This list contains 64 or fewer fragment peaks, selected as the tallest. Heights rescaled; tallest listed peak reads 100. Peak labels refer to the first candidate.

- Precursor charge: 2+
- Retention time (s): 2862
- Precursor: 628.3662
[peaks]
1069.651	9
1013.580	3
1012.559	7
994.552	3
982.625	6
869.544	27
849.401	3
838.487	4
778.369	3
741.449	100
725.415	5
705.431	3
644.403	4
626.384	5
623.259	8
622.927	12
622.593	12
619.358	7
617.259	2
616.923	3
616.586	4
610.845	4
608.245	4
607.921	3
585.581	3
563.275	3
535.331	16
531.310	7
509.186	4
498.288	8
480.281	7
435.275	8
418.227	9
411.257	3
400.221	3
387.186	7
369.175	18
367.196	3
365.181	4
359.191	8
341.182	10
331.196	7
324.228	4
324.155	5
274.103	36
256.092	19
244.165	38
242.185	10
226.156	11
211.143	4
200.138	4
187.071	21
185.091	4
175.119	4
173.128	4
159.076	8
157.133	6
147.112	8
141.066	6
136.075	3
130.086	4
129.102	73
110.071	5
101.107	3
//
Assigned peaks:
741.449 y7
129.102 y1-H2O
244.165 y2
274.103 b3
869.544 y8
187.071 b2
256.092 b3-H2O
369.175 b4-H2O
535.331 y10^2
226.156 y2-H2O
242.185 LK internal
418.227 y4
1069.651 y10
435.275 y8^2
498.288 PIISS internal
159.076 a2
359.191 a4
147.112 y1
387.186 b4
331.196 y3
531.310 y5
1012.559 b10
619.358 prec-H2O^2
982.625 y9
725.415 b7
626.384 y6-H2O
211.143 PI internal
324.228 PII internal
185.091 SP internal
838.487 b8
130.086 y1-NH3
644.403 y6
994.552 b10-H2O
101.107 immonium K
400.221 y4-H2O
411.257 PIIS internal
Leading candidate: GESLKPIISSPK
Confidence in the match: very strong
Formula: C56H98N14O18 | Calculated monoisotopic mass: 1254.7184 Da | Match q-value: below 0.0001 | Protein: non-reducing end alpha-L-arabinofuranosidase (BATR1942_12120, A0ABN3ZCB6) | Location: 383-394 | Precursor neutral mass: 1254.718 Da | Order not shown by the fragments: G1-E2

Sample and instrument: The sample comes from Bacillus atrophaeus ATCC 9372. Recorded for this sample: strain: ATCC 9372; material: spores; extract: SDS-PAGE single band, trypsin digest. The peptides come from proteins digested with trypsin. The mass spectrometer was Q Exactive HF.